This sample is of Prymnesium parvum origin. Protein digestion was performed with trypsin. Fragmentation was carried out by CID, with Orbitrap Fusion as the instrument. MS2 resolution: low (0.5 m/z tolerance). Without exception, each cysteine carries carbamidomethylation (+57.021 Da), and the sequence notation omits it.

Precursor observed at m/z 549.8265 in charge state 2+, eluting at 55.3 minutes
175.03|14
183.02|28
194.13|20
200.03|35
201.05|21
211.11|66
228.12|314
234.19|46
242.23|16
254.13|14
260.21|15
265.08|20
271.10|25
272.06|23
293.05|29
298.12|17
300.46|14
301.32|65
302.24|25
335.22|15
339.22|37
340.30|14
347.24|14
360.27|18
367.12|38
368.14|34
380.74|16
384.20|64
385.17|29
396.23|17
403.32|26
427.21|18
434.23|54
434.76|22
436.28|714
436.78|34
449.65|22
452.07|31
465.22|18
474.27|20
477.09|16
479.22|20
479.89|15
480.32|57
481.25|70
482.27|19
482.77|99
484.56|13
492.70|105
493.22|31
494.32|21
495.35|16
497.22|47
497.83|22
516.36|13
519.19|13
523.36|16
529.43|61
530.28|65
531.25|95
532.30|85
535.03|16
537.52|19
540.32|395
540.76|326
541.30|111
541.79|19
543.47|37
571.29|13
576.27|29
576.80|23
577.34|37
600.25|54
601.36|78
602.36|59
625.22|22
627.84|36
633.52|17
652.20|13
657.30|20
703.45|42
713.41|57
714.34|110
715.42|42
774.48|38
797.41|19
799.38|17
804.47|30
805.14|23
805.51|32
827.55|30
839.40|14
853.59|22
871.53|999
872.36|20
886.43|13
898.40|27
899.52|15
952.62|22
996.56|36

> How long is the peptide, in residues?
Number of residues: 10.

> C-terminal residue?
K (lysine).

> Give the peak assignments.
- 474.27: y4+
- 703.45: y6+
- 774.48: y7+
- 871.53: y8+
- 436.28: y8++
- 228.12: b2+
- 497.22: b5+
- 625.22: b6+
- 952.62: b9+
- 853.59: y8-H2O+
- 211.11: b2-NH3+
- 480.32: b5-NH3+
- 200.03: a2+
- 540.76: precursor-H2O++
- 872.36: y8+ isotope

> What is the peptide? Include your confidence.
LNPATQTILK, confident, 99%

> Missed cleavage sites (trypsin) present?
No missed cleavages.

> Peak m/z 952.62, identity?
The ion at m/z 952.62 is b9+, corresponding to the first 9 residues (LNPATQTIL), charge 1+.

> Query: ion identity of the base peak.
The signal at m/z 871.53 corresponds to y8+, namely the last 8 residues (PATQTILK), charge 1+.

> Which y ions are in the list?
y4, y6, y7 and y8.